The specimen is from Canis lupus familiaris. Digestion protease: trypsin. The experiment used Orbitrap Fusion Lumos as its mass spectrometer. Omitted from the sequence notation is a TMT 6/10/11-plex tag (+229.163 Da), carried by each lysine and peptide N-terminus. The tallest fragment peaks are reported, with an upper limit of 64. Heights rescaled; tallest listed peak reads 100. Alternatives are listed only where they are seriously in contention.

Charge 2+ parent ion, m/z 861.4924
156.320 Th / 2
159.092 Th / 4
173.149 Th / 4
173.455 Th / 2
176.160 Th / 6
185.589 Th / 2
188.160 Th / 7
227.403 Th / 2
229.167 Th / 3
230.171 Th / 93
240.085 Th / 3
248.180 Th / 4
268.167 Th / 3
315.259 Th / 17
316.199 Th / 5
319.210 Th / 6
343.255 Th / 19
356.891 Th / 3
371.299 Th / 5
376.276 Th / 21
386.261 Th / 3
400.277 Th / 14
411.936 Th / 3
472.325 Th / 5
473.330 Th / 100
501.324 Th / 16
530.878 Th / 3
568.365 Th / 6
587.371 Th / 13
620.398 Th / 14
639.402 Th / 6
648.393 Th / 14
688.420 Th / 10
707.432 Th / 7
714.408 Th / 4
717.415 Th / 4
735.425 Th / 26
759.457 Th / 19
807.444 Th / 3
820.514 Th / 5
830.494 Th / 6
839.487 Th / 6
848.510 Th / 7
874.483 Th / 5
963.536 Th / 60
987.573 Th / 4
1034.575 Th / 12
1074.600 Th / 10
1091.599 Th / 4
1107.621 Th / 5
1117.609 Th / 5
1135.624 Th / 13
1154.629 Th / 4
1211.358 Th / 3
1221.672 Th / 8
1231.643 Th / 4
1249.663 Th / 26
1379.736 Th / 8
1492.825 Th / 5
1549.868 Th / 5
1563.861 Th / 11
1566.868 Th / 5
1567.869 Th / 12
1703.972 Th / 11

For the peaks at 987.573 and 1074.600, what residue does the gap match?
With a residue mass of 87.032, serine (S) matches the gap of 87.027.

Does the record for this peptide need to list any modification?
No, there is none to report.

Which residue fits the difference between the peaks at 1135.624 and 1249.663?
The difference is 114.039, which corresponds to asparagine (N), residue mass 114.043.

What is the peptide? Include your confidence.
LGTFSLDATNPK
Certainty: almost certain
Other possibilities: none

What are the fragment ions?
- intact tag, 230.17
- a1, 315.26
- b1, 343.26
- y1, 376.28
- b2, 400.28
- y2, 473.33
- b3, 501.32
- y3, 587.37
- a4, 620.40
- b4, 648.39
- y4, 688.42
- a5, 707.43
- b5-H2O, 717.42
- b5, 735.43
- y5, 759.46
- a6, 820.51
- b6-H2O, 830.49
- b6, 848.51
- y6, 874.48
- b7, 963.54
- y7, 987.57
- b8, 1034.58
- y8, 1074.60
- a9, 1107.62
- b9-H2O, 1117.61
- b9, 1135.62
- y9, 1221.67
- b10-H2O, 1231.64
- b10, 1249.66
- y11, 1379.74